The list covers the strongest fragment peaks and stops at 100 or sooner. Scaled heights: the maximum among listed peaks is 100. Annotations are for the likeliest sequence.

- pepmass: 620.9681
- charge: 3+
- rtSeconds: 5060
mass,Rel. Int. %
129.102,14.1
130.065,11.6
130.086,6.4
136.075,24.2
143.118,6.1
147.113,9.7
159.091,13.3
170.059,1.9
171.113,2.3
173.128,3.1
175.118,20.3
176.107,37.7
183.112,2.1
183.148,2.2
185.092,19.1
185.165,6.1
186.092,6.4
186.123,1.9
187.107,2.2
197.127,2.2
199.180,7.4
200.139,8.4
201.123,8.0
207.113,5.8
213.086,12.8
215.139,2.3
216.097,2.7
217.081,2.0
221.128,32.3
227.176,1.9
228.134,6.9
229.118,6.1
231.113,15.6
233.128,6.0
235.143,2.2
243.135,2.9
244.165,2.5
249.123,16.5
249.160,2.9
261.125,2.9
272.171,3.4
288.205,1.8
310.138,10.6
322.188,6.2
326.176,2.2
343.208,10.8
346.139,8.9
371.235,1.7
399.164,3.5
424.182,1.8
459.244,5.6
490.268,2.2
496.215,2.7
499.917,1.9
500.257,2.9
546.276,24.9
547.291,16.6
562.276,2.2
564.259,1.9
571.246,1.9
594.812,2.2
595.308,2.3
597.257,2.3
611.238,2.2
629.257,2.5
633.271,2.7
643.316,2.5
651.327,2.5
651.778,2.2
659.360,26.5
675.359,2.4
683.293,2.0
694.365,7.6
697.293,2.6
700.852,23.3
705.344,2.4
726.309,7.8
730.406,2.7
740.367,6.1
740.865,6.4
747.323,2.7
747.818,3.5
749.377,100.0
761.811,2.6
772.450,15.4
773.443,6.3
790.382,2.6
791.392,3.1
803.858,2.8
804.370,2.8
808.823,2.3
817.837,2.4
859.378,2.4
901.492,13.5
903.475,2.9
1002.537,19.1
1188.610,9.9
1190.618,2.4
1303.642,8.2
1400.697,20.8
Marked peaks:
175.118  y_1 +R
322.188  y_2 +F
459.244  y_3 +H
546.276  y_4 +S
659.360  y_5 +L
772.450  y_6 +I
901.492  y_7 +E
1002.537  y_8 +T
1188.610  y_9 +W
594.812  y_9++
1303.642  y_10 +D
1400.697  y_11 +P
700.852  y_11++
749.377  y_12++ +P
499.917  y_12+++
249.123  b_2 +FT
859.378  b_7
643.316  y_10-H2O++
740.367  y_12-H2O++
740.865  y_12-NH3++
231.113  b_2-H2O
346.139  b_3-H2O
221.128  a_2
173.128  internal-LS-CO
183.112  internal-LS-H2O
185.092  internal-DP-CO
199.180  internal-IL-CO
201.123  internal-LS
213.086  internal-DP
215.139  internal-EI-CO
217.081  internal-TD
227.176  internal-IL
243.135  internal-EI
310.138  internal-DPP
399.164  internal-PDW
629.257  internal-PDWTE
726.309  internal-PPDWTE
159.091  imm. W
500.257  y_12+++ isotope
595.308  y_9++ isotope
Candidate peptides:
1) FTDPPDWTEILSHFR (prob. 99%)
Modified residues: none | Matched intensity: 62% | Backbone bonds with an ion: 13 of 14 | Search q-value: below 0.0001
Looks chimeric with: QEDGVLIAEIDLNLC[Carbamidomethyl]R (3+), giving y_4 562.276, y_5 675.359, y_6 790.382, y_7 903.475

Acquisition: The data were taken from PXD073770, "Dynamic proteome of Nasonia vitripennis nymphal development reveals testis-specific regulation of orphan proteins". In terms of species, the sample is from Nasonia vitripennis. Digestion of the proteins employed trypsin. Instrument: Q Exactive HF.